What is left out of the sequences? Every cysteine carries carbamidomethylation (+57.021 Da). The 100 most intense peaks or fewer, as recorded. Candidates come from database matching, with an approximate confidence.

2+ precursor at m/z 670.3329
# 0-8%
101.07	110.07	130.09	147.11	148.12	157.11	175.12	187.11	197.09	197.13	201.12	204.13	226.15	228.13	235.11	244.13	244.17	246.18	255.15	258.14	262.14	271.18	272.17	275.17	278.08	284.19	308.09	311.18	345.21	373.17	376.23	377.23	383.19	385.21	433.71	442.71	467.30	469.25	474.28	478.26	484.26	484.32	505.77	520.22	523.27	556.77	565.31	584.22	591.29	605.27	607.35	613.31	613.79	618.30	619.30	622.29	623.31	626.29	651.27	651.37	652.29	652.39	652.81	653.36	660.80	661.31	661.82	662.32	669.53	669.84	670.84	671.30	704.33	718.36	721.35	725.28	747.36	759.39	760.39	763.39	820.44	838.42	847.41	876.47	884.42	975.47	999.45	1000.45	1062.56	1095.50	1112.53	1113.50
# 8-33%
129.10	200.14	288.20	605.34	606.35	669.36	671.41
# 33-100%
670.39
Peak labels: y1 = 147.11 | y2 = 262.14 | y4 = 520.22 | y5 = 619.30 | y6 = 718.36 | y7 = 847.41 | y8 = 975.47 | y9 = 1112.53 | y9^2 = 556.77 | y10^2 = 613.79 | b2 = 228.13 | b5 = 622.29 | b7 = 820.44 | y1-H2O = 129.10 | y1-NH3 = 130.09 | y2-H2O = 244.13 | y3-H2O = 373.17 | y9-NH3 = 1095.50 | b5-NH3 = 605.27 | b6-NH3 = 704.33 | a2 = 200.14 | precursor-NH3^2 = 661.82 | immonium Q = 101.07 | immonium H = 110.07 | y1+i = 148.12 | precursor-NH3^2+i = 662.32
Match: LNHQEVVEEDK
Confidence in the match: 90%
Alternative assignments: -
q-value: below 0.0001
Protein: Pre-mRNA-splicing factor syf2 (syf2, Q6DGP2)
Residues: 45-55
Protein's organism: Danio rerio
Measured neutral mass: 1338.651 Da

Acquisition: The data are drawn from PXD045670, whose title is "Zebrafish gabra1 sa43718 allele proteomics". Sample organism: Danio rerio. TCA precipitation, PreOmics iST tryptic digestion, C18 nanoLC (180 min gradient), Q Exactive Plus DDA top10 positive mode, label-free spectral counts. The sample: material: whole brain homogenate. Cleaved with trypsin.